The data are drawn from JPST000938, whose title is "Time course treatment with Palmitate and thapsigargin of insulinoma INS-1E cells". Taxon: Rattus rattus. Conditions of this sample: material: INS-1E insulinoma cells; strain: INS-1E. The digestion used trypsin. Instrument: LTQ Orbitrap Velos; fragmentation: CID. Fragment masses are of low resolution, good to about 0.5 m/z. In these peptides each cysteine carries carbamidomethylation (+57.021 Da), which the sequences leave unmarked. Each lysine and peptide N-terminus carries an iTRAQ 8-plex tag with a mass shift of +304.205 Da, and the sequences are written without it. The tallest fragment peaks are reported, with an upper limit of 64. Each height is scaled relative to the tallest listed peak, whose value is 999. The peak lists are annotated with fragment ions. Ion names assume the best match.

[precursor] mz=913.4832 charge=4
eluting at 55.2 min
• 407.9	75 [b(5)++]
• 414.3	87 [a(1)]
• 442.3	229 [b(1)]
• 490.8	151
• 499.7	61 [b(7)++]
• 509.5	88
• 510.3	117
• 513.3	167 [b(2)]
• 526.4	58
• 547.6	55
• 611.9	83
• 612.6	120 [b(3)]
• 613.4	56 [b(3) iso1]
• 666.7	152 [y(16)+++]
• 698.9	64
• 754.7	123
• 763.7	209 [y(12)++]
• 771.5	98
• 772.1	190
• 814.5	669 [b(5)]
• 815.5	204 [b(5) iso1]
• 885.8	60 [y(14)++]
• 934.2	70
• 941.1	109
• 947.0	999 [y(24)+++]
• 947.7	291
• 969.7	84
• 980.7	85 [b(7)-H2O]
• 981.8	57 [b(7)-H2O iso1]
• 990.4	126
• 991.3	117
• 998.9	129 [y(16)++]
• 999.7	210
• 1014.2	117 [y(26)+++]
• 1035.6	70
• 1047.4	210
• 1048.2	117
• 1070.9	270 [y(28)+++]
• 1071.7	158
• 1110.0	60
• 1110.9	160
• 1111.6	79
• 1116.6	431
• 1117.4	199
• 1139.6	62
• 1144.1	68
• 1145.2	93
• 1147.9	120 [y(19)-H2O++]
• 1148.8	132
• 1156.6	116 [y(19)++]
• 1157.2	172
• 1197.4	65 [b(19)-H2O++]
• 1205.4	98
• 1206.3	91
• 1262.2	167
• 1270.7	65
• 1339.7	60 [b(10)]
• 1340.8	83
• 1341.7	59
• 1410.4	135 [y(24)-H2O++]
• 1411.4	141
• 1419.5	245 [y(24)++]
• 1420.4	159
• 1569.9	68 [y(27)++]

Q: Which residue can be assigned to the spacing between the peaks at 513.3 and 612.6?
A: The peaks are 99.3 apart, matching valine (V) with residue mass 99.1.

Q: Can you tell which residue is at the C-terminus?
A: It is arginine (R).

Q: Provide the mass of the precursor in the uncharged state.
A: (m/z − 1.00728) × 4 = 3649.904 Da.

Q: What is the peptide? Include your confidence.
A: HAVSDPSILDSLDLNEDEREVLINNINRR
Confidence: near certain